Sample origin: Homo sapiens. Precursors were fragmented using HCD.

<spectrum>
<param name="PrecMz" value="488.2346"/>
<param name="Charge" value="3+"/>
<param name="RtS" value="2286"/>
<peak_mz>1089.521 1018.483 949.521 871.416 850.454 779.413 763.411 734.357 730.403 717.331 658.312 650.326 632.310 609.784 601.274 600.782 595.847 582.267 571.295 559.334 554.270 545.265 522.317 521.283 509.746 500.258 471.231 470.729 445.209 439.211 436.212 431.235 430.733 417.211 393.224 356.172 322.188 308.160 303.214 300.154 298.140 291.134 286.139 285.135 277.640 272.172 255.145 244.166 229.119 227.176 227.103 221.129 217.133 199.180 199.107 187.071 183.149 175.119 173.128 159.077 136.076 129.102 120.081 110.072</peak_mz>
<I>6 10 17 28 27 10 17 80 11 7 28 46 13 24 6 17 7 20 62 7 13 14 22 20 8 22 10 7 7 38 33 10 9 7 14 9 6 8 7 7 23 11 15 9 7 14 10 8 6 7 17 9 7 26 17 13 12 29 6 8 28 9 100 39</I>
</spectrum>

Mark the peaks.
y1 +R 175.12 | y2 +P 272.17 | y4 +NN 500.26 | y5 +A 571.30 | y6 +Y 734.36 | y7 +H 871.42 | y7 2+ 436.21 | y8 +F 1018.48 | y8 2+ 509.75 | y9 +A 1089.52 | y9 2+ 545.27 | y10 2+ +E 609.78 | y11 2+ +P 658.31 | y11 3+ 439.21 | b4 445.21 | y2-NH3 255.15 | y5-NH3 554.27 | y5-NH3 2+ 277.64 | y6-NH3 717.33 | y10-H2O 2+ 600.78 | y10-NH3 2+ 601.27 | a2 217.13 | a4 417.21 | internal-PE-CO 199.11 | internal-PE 227.10 | internal-FH 285.14 | internal-PEA 298.14 | internal-AFH 356.17 | internal-PEAFH 582.27 | imm. H 110.07 | imm. F 120.08 | imm. Y 136.08

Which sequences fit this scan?
FPEAFHYANNPR [very strong, 99%]